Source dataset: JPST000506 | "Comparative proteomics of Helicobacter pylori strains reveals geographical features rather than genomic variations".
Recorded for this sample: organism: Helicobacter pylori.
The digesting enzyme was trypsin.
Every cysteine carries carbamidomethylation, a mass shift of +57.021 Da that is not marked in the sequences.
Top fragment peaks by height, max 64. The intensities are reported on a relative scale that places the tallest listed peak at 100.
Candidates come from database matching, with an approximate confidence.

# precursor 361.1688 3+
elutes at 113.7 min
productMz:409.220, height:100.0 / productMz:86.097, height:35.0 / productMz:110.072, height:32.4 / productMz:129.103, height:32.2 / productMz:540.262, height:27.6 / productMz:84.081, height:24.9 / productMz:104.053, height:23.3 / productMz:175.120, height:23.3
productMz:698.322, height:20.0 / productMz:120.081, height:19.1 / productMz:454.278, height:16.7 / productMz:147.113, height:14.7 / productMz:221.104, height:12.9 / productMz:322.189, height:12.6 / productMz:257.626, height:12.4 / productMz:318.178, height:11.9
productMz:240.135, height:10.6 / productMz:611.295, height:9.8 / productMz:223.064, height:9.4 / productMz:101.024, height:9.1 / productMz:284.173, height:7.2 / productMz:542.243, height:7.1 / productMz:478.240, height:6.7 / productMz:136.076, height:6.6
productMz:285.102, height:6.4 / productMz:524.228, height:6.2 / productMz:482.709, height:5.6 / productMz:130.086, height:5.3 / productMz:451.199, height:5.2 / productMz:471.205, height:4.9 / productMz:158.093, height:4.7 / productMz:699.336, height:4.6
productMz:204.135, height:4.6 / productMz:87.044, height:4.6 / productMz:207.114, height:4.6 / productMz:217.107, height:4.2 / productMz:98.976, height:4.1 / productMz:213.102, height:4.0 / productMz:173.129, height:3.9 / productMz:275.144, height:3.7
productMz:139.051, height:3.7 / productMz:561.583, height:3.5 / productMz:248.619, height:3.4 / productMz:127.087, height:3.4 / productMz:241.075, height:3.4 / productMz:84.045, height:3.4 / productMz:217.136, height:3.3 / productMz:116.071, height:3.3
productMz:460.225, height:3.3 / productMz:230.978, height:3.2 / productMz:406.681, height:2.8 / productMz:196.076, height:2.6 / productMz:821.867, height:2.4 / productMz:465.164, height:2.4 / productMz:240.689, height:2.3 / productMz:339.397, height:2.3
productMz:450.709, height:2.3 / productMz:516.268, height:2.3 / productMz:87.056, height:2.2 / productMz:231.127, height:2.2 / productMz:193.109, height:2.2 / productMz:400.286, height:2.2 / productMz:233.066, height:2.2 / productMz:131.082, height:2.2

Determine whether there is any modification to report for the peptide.
Yes, the peptide carries oxidation on M2.

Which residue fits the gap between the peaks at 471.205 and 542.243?
Peak-to-peak difference 71.038; matches alanine (A), residue mass 71.037.

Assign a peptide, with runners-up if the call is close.
VM(ox)HSAMSFR
Estimated confidence: 0.99

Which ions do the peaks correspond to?
175.120: y1, 322.189: y2, 409.220: y3, 540.262: y4, 611.295: y5, 698.322: y6, 471.205: b4, 542.243: b5, 158.093: y1-NH3, 482.709: y8-H2O(2+), 478.240: b5-CH4SO, 524.228: b5-H2O, 285.102: int. M(ox)H, 104.053: Imm-M, 110.072: Imm-H, 120.081: Imm-F

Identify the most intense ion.
Ion y3 is the peak at m/z 409.220: the last 3 residues (SFR), charge 1+.

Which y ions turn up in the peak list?
y1, y2, y3, y4, y5 and y6.

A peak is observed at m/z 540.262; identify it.
Peak m/z 540.262 -> y4: the last 4 residues (MSFR), charge 1+.